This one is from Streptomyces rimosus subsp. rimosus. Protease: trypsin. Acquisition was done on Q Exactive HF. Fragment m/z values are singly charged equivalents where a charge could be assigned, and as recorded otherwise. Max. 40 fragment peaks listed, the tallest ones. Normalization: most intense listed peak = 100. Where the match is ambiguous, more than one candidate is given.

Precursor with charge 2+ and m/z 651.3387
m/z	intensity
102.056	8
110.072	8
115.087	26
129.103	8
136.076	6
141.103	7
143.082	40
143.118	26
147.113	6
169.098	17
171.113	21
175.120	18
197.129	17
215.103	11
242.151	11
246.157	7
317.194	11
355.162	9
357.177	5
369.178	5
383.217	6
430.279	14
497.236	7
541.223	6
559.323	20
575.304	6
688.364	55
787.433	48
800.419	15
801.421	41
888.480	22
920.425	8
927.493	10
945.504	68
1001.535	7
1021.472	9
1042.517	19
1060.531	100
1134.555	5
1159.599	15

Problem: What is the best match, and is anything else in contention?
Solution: AAVDGTVEEIAAR
ID confidence: confident

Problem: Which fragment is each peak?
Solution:
m/z 102.056: immonium E
m/z 115.087: a2
m/z 143.082: b2
m/z 143.118: AV-CO internal
m/z 171.113: AV internal
m/z 175.120: y1
m/z 215.103: VD internal
m/z 242.151: b3
m/z 246.157: y2
m/z 317.194: y3
m/z 357.177: b4
m/z 430.279: y4
m/z 497.236: b6-H2O
m/z 559.323: y5
m/z 688.364: y6
m/z 787.433: y7
m/z 888.480: y8
m/z 927.493: y9-H2O
m/z 945.504: y9
m/z 1042.517: y10-H2O
m/z 1060.531: y10
m/z 1159.599: y11